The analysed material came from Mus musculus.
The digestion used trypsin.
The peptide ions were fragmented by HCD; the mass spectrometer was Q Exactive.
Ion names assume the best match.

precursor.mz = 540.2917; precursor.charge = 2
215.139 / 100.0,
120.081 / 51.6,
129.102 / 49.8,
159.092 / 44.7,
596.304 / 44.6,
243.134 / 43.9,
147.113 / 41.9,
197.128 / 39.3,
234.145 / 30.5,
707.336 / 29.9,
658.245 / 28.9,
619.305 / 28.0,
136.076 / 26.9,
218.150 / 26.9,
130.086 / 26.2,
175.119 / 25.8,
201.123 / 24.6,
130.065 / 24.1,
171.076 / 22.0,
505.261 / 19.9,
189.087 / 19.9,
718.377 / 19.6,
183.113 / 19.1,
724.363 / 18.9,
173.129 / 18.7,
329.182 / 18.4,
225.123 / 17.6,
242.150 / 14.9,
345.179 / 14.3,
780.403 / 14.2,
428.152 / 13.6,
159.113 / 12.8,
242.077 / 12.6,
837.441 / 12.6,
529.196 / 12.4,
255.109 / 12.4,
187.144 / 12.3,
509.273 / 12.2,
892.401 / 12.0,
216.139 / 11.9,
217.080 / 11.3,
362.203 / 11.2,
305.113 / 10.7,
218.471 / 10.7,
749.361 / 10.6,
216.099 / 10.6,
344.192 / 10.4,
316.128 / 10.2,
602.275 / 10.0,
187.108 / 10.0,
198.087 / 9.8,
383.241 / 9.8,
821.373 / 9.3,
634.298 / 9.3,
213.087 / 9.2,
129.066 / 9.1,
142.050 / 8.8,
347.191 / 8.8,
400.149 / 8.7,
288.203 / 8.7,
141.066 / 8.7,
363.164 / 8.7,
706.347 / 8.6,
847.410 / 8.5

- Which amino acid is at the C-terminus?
  Residue: lysine (K).

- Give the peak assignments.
  y1	147.11
y2	234.15
y3	362.20
y4	509.27
y5	596.30
y6	724.36
y7	837.44
b2	243.13
b6	718.38
y1-H2O	129.10
y1-NH3	130.09
y3-H2O	344.19
y3-NH3	345.18
y6-H2O	706.35
y6-NH3	707.34
b2-H2O	225.12
a2	215.14
int. LQS	329.18
int. QSF	363.16
immonium F	120.08

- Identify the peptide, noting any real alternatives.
  ELLQSFQSK [99%]

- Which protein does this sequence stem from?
  Clusterin (Clu, Q06890), residues 342 to 350.

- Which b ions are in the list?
  b2 and b6.

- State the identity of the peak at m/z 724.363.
  For m/z 724.363, the assignment is y6: the last 6 residues (QSFQSK), charge 1+.

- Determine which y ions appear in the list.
  y1, y2, y3, y4, y5, y6 and y7.